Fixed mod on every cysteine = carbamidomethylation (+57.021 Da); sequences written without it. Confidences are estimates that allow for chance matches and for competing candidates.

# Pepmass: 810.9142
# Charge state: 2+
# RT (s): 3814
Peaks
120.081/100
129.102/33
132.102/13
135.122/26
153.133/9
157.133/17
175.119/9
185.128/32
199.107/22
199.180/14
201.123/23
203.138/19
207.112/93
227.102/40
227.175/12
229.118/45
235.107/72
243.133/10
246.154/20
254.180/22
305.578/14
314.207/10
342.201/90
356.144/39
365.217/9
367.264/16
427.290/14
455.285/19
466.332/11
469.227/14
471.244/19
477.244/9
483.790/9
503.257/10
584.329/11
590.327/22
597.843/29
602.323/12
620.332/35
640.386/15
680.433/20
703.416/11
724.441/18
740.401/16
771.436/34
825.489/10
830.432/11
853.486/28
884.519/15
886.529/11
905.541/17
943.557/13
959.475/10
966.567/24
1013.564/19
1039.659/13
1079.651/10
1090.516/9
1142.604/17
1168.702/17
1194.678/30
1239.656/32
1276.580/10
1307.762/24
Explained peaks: y1 (153.133); y2 (254.180); y3 (367.264); y4 (466.332); y7 (771.436); y8 (884.519); y9 (1013.564); y10 (1142.604); y11 (1239.656); y11^2 (620.332); y1-H2O (135.122); VLT internal (314.207); PEE internal (356.144); PEEI internal (469.227); Imm-F (120.081)
First choice: AFYPEEISSMVLTK[Label:13C(6)], probability 0.95
PTMs: a heavy SILAC label on K14; Formula: C68[13C]6H115N15O23S; Theoretical neutral mass: 1619.8212 Da; Mass error: -4.5 ppm; Cleavages seen: 9 of 13; Observed mass: 1619.814 Da

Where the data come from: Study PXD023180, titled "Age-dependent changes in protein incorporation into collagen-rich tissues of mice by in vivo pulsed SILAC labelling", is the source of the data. Derived from Mus musculus. Peptides were generated by digestion with trypsin. The fragmentation method was HCD.